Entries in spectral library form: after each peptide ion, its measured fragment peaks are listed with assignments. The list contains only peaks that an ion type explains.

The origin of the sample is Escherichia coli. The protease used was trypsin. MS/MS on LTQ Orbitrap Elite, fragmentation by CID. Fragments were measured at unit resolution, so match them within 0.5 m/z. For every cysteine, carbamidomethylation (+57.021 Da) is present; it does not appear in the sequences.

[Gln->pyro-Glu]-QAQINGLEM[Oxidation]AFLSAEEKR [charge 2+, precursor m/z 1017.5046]
-----
303.3[37.5] <y2>
311.2[39.9] <b3>
595.3[100.0] <b6>
719.2[85.8] <y6>
832.5[52.2] <y7>
979.4[69.3] <y8>
1050.5[61.9] <y9>
1051.3[49.4] <y9 13C>
1055.4[49.7] <b10>
1326.5[75.6] <y11>
1496.7[42.0] <y13>
1610.7[35.1] <y14>
-----
Confidence in the match: 0.99

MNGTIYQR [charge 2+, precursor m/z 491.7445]
-----
158.0[9.1] <y1-NH3>
175.0[46.9] <y1>
218.1[9.1] <a2>
228.9[30.4] <b2-NH3>
246.0[54.7] <b2>
285.0[9.9] <b3-H2O>
303.2[24.2] <y2 or b3>
369.2[15.1] <y6++>
386.2[13.7] <b4-H2O>
404.2[16.5] <b4>
448.1[17.6] <y3-H2O>
466.1[94.8] <y3>
467.1[14.7] <y3 13C>
482.8[100.0] <precursor-H2O++>
517.3[12.1] <b5>
579.2[46.2] <y4>
580.4[16.8] <y4 13C>
680.3[19.6] <y5 or b6>
737.3[58.7] <y6>
851.3[15.9] <y7>
-----
Confidence in the match: 0.99

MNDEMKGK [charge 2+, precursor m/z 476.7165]
-----
147.0[91.2] <y1>
204.0[32.0] <y2>
218.0[100.0] <a2>
229.0[30.5] <b2-NH3>
246.0[82.9] <b2>
332.2[20.5] <y3>
361.1[45.2] <b3>
411.2[25.2] <y7++>
463.2[39.9] <y4>
592.2[26.2] <y5>
707.3[81.6] <y6>
708.3[28.9] <y6 13C>
821.3[41.2] <y7>
-----
Confidence in the match: 0.99

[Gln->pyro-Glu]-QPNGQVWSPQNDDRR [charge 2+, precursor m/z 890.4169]
-----
313.1[17.5] <y2-H2O>
314.1[19.8] <y2-NH3>
323.2[23.8] <b3>
331.2[62.1] <y2>
380.1[26.0] <b4>
446.3[25.0] <y3>
490.1[20.7] <b5-H2O>
491.3[24.4] <b5-NH3>
508.1[78.1] <b5>
509.2[24.7] <b5 13C>
607.3[100.0] <b6>
608.2[18.8] <b6 13C>
793.3[32.3] <b7>
880.4[31.0] <b8>
-----
Confidence in the match: 0.99